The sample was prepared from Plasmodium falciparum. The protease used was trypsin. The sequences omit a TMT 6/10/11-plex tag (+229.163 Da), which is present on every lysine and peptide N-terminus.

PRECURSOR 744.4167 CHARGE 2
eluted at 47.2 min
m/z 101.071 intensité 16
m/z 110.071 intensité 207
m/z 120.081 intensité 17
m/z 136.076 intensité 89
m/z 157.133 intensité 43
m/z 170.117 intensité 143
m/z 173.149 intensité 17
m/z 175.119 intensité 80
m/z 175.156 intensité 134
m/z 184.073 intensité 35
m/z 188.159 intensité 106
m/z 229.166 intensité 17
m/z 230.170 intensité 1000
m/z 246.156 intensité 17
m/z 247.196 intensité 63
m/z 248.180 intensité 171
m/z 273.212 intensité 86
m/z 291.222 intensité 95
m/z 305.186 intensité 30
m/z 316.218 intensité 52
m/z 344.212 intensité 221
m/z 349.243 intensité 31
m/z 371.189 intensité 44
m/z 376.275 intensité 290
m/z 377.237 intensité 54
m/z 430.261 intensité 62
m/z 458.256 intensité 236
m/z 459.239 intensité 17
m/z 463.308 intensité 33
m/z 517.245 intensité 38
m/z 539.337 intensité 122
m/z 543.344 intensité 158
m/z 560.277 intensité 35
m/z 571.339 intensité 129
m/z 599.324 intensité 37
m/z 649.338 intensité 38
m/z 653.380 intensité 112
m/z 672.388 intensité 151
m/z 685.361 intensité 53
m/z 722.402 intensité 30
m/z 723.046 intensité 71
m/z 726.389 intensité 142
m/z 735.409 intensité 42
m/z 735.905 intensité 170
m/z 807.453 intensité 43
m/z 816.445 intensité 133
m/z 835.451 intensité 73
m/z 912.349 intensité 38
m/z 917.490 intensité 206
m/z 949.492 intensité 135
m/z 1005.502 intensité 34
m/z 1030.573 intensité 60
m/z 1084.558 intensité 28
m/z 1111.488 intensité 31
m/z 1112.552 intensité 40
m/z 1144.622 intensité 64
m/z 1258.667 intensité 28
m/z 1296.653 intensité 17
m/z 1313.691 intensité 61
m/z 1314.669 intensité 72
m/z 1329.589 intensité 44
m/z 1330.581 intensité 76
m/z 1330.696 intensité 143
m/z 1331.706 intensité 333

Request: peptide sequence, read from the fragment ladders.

For the precursor at m/z 744.4167 in charge state 2+, the neutral mass is 1486.819 Da.

y series read C-terminus first; origin at water plus a proton (19.018):
y1 376.275: +357.257 = K(+229.16)
y2 539.337: +163.062 = Y
y3 653.380: +114.043 = N
y4 816.445: +163.065 = Y
y5 917.490: +101.045 = T
y6 1030.573: +113.083 = L/I
y7 1144.622: +114.049 = N
Final y -> MH+: 343.20 = N with the terminal +229.16

The b ladder begins at 1.007 (a proton) and is read from the N-terminus:
b1 344.212: +343.205 = N with the terminal +229.16
b2 458.256: +114.044 = N
b3 571.339: +113.083 = L/I
b4 672.388: +101.049 = T
b5 835.451: +163.063 = Y
b6 949.492: +114.041 = N
b7 1112.552: +163.060 = Y
Last b ion to whole peptide (MH+, less water): 357.26 = K(+229.16)

The peptide NNITYNYK is the match, with a theoretical mass of 1486.819 Da. The masses do not tell L from I, so that choice is not read from the ladders.

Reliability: 99%
Assignments:
- 230.170: whole tag
- 376.275: y1
- 458.256: b2
- 344.212: b1
- 917.490: y5
- 735.905: parent-NH3++
- 543.344: a3
- 672.388: b4
- 949.492: b6
- 816.445: y4
- 571.339: b3
- 539.337: y2
- 653.380: y3
- 136.076: imm Y
- 835.451: b5
- 1144.622: y7
- 430.261: a2
- 1030.573: y6
- 316.218: a1
- 807.453: a5
- 735.409: parent-H2O++
- 1112.552: b7
- 1084.558: a7